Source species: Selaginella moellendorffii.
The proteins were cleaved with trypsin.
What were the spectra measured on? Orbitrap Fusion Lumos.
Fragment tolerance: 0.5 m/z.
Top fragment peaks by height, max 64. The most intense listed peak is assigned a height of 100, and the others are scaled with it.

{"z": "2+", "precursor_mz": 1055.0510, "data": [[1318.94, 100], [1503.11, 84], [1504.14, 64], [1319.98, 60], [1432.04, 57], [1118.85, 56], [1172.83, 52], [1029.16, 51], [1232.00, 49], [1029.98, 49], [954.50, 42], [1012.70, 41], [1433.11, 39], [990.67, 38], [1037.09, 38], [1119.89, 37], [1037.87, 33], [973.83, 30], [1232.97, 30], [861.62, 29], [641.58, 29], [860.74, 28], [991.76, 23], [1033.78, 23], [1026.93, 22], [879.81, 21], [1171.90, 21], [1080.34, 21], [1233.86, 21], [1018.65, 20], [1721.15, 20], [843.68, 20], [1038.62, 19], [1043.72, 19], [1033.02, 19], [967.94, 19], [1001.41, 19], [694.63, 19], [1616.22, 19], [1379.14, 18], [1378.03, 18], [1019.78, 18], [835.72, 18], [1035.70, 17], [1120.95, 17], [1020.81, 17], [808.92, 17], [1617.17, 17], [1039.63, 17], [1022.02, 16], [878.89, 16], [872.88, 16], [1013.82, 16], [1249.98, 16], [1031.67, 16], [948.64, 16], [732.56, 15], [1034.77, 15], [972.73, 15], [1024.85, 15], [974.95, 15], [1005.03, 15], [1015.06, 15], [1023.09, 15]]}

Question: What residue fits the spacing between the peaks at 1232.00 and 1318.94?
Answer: Delta = 86.94; match: serine (S) (residue mass 87.03).

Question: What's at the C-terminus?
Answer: Lysine (K)

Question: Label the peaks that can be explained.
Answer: 732.56 y6+; 861.62 y7+ +E; 990.67 y8+ +E; 1118.85 y9+ +K; 1232.00 y10+ +I; 1318.94 y11+ +S; 1432.04 y12+ +L; 1503.11 y13+ +A; 1616.22 y14+ +I; 808.92 y14++; 872.88 y15++ +Q; 954.50 y16++ +Y; 1005.03 y17++ +T; 1378.03 b12+; 1721.15 b15+ +VED; 843.68 y7-H2O+; 972.73 y8-H2O+; 860.74 b8-H2O+; 1232.97 y10+ 13C; 1319.98 y11+ 13C; 1379.14 b12+ 13C; 1433.11 y12+ 13C; 1504.14 y13+ 13C; 1617.17 y14+ 13C

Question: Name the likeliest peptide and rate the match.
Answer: TTYQIALSIKEEVEDLEK 99%

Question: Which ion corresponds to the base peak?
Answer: mz=1318.94; ion=y11+; description=the last 11 residues (SIKEEVEDLEK), charge 1+

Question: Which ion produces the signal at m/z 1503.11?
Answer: The peak at m/z 1503.11 is y13+: the last 13 residues (ALSIKEEVEDLEK), charge 1+.